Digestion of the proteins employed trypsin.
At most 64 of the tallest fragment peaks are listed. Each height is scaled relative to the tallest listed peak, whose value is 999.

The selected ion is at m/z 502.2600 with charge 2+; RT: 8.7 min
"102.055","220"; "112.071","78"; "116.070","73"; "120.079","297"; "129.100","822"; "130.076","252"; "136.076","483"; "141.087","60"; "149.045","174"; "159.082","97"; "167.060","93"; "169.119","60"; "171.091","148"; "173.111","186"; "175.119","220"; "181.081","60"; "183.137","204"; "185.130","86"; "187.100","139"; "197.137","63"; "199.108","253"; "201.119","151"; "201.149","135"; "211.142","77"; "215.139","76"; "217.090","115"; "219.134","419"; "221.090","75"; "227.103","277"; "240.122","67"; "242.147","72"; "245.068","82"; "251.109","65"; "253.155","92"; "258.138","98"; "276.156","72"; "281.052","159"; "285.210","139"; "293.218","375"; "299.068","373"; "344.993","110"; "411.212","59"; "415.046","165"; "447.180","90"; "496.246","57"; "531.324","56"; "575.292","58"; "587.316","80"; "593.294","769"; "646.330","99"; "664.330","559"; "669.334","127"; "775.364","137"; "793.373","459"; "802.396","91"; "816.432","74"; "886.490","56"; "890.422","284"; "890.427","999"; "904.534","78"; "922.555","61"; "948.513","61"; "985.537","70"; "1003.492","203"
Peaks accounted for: 276.156 y2 +EK; 496.246 y4 +GY; 593.294 y5 +P; 664.330 y6 +A; 793.373 y7 +E; 890.427 y8 +P; 211.142 b2 +LP; 775.364 y7-18; 102.055 immonium E; 136.076 immonium Y
Likeliest peptide: LPEAPGYEK
ID confidence: 99%
Precursor mass error: +3.2 ppm
Bond coverage: 6 of 8
Observed mass: 1002.505 Da